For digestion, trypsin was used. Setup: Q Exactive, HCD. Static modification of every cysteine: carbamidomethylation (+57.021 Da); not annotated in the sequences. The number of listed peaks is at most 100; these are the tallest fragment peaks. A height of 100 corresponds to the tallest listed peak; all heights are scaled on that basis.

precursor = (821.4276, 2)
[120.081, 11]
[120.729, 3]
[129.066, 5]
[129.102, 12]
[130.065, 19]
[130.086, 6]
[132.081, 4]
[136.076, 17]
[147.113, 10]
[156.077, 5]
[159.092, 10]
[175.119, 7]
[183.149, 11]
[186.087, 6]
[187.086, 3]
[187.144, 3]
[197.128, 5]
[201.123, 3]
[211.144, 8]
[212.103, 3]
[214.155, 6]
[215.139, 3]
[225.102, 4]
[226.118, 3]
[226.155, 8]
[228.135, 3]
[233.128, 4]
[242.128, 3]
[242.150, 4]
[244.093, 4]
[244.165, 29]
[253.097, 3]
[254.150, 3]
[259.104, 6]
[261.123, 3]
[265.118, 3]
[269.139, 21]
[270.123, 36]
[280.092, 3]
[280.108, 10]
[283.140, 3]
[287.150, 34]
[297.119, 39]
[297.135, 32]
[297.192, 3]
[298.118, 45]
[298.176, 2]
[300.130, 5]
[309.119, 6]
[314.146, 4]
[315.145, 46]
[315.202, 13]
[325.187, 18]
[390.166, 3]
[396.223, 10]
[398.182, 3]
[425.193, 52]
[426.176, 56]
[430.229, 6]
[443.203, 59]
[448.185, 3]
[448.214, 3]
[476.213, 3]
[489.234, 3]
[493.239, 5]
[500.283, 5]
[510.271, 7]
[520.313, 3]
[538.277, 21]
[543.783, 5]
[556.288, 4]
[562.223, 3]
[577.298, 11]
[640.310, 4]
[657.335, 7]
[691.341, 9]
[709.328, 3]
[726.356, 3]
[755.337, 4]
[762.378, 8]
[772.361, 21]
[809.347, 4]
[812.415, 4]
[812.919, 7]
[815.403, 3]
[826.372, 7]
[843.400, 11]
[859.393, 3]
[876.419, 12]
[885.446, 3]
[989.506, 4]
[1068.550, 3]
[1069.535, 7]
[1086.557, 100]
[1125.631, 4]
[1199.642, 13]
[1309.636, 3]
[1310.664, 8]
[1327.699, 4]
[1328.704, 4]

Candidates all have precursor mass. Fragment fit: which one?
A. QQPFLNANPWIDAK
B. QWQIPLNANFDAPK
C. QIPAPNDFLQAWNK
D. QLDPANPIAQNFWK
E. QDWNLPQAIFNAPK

B. Matches (b and y ions) = 1 for A, 16 for B, 2 for C, 3 for D and 4 for E.

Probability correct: 99%
Interpreted peaks: 147.113 (y1) | 244.165 (y2) | 315.202 (y3) | 430.229 (y4) | 577.298 (y5) | 691.341 (y6) | 762.378 (y7) | 876.419 (y8) | 989.506 (y9) | 1086.557 (y10) | 543.783 (y10^2) | 1199.642 (y11) | 1327.699 (y12) | 315.145 (b2) | 443.203 (b3) | 556.288 (b4) | 129.102 (y1-H2O) | 130.086 (y1-NH3) | 226.155 (y2-H2O) | 297.192 (y3-H2O) | 298.176 (y3-NH3) | 859.393 (y8-NH3) | 1068.550 (y10-H2O) | 1069.535 (y10-NH3) | 1310.664 (y12-NH3) | 297.135 (b2-H2O) | 298.118 (b2-NH3) | 425.193 (b3-H2O) | 426.176 (b3-NH3) | 538.277 (b4-H2O) | 1309.636 (b11-H2O) | 287.150 (a2) | 812.415 (precursor-H2O^2) | 183.149 (internal IP-CO) | 186.087 (internal NA) | 211.144 (internal IP) | 214.155 (internal QI-CO) | 228.135 (internal LN) | 242.150 (internal QI) | 300.130 (internal NAN) | 325.187 (internal PLN) | 396.223 (internal PLNA) | 448.185 (internal ANFD) | 510.271 (internal PLNAN) | 657.335 (internal PLNANF) | 120.081 (imm. F) | 159.092 (imm. W) | 812.919 (precursor-H2O^2 13C) | 1328.704 (y12 13C)